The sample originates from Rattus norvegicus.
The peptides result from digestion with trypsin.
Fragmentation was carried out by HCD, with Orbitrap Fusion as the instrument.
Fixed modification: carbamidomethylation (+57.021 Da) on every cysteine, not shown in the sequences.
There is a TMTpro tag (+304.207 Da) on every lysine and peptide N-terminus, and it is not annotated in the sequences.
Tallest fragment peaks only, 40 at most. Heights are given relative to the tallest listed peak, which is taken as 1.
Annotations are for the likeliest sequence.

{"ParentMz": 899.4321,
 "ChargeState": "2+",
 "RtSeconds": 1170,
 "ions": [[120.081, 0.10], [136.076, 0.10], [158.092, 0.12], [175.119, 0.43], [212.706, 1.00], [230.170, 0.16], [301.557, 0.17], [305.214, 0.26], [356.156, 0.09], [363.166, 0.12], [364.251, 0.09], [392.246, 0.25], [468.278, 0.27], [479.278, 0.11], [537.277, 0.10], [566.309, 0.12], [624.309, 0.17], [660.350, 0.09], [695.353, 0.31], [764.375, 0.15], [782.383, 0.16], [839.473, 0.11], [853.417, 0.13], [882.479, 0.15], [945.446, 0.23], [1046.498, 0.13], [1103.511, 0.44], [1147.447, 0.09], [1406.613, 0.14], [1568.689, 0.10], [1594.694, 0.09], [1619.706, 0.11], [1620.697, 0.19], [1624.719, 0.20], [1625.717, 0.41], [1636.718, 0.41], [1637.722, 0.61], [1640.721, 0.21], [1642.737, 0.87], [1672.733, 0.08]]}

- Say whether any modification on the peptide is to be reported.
  No, nothing to report.

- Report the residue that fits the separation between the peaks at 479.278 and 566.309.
  gap=87.031; residue=serine (S); residue mass=87.032

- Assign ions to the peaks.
  imm(F) at 120.081, imm(Y) at 136.076, y1-NH3 at 158.092, y1 at 175.119, cleaved tag at 305.214, internal-QSF at 363.166, a1 at 364.251, b1 at 392.246, b2 at 479.278, y4 at 537.277, b3 at 566.309, y5 at 624.309, b4 at 695.353, b5-H2O at 764.375, b5 at 782.383, y7 at 853.417, b6 at 945.446, b7 at 1046.498, y9 at 1103.511, y12 at 1406.613

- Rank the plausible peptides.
  SSSESYTQSFQSR
Estimated probability: 99%

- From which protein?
  Phosphatidylinositol 4-kinase type 2-alpha (Pi4k2a, Q99M64), residues 459 to 471.

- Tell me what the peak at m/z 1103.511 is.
  The peak at m/z 1103.511 is the ion y9, which here means the last 9 residues (SYTQSFQSR), charge 1+.